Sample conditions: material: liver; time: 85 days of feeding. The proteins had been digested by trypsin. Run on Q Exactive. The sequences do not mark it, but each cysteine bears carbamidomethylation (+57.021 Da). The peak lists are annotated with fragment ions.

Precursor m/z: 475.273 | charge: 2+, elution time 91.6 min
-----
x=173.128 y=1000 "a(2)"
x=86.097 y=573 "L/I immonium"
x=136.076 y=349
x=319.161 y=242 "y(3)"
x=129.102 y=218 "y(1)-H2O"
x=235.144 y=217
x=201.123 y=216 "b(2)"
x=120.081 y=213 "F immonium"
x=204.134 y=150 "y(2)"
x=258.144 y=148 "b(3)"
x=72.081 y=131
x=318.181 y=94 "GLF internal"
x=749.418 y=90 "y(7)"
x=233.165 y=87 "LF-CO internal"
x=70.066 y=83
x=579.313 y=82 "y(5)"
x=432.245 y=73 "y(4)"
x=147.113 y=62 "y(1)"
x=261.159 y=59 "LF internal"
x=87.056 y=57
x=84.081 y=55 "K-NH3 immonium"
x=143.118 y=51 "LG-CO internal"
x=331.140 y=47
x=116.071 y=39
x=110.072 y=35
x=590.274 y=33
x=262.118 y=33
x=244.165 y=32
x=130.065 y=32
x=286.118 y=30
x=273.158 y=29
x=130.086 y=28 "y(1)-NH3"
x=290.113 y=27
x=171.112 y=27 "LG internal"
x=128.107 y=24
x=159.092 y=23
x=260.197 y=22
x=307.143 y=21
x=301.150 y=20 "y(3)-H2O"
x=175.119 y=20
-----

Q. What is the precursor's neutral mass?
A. The neutral mass is 948.531 Da, from (m/z − 1.00728) × 2.

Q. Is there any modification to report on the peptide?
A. Modifications to report: none.

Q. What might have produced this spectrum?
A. SLGLFIDGK, 99%

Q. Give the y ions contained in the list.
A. y1, y2, y3, y4, y5 and y7.

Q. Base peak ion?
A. Ion: a(2). m/z: 173.128. Corresponds to the first 2 residues (SL), charge 1+, minus CO.

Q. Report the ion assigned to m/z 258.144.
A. Peak m/z 258.144 -> b(3): the first 3 residues (SLG), charge 1+.

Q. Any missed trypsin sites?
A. Missed cleavages: none.